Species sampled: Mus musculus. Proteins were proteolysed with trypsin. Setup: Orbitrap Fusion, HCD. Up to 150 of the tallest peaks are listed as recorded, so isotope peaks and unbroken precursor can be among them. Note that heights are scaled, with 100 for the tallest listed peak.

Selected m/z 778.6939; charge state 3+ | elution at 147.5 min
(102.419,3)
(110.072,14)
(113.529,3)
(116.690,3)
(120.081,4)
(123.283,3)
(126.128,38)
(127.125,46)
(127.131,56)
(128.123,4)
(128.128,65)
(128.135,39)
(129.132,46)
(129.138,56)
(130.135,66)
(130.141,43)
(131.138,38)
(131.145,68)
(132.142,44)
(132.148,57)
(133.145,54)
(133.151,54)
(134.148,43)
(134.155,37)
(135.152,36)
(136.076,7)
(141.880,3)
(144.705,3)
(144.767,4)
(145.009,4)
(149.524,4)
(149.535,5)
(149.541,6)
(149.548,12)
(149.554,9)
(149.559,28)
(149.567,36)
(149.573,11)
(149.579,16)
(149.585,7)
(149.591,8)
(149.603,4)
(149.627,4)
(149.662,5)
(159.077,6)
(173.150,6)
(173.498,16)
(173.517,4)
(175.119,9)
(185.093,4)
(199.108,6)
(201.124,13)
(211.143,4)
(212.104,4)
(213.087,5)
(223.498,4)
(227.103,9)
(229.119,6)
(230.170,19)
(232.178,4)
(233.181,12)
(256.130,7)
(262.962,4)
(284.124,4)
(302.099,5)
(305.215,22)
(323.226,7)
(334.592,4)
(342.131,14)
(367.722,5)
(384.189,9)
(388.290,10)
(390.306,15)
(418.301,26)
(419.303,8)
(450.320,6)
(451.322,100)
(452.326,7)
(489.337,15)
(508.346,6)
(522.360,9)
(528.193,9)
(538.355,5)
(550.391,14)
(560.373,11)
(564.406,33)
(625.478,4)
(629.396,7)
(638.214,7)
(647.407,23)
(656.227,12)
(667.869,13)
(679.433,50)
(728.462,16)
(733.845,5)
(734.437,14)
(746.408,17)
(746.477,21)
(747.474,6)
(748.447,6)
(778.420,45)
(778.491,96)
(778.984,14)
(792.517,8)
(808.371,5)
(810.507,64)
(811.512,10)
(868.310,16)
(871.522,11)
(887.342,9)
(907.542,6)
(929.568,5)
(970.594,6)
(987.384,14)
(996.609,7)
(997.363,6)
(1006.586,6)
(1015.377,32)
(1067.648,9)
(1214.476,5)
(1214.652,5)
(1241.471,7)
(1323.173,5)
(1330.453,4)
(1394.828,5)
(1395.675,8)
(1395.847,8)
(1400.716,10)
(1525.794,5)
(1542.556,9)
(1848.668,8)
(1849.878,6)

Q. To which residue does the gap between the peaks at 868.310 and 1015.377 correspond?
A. With a residue mass of 147.068, phenylalanine (F) matches the gap of 147.067.

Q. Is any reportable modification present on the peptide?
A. Yep: a TMTpro tag on K19.

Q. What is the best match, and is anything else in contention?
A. DGSGDSHPDFPEDADIDLK[TMTpro]
Est. probability: 0.99

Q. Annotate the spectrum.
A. immonium H = 110.072 | immonium F = 120.081 | tag reporter = 126.128 | tag reporter = 127.125 | tag reporter = 127.131 | tag reporter = 128.123 | tag reporter = 128.128 | tag reporter = 128.135 | tag reporter = 129.132 | tag reporter = 129.138 | tag reporter = 130.135 | tag reporter = 130.141 | tag reporter = 131.138 | tag reporter = 131.145 | tag reporter = 132.142 | tag reporter = 132.148 | tag reporter = 133.145 | tag reporter = 133.151 | tag reporter = 134.148 | tag reporter = 134.155 | tag reporter = 135.152 | internal DAD = 302.099 | whole tag = 305.215 | internal PED = 342.131 | y1 = 451.322 | y1 M+1 = 452.326 | internal PEDAD = 528.193 | y2 = 564.406 | b7-H2O = 638.214 | b7 = 656.227 | y3 = 679.433 | y4 = 792.517 | b9 = 868.310 | y5 = 907.542 | a10 = 987.384 | b10-H2O = 997.363 | b10 = 1015.377 | b12 = 1241.471 | b15 = 1542.556

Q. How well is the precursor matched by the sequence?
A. The deviation from the calculated m/z of 778.6946 is -0.9 ppm.

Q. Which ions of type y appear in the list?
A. y1, y2, y3, y4 and y5.

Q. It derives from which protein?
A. Peptidyl-prolyl cis-trans isomerase D (Ppid, Q9CR16), residues 196 to 214.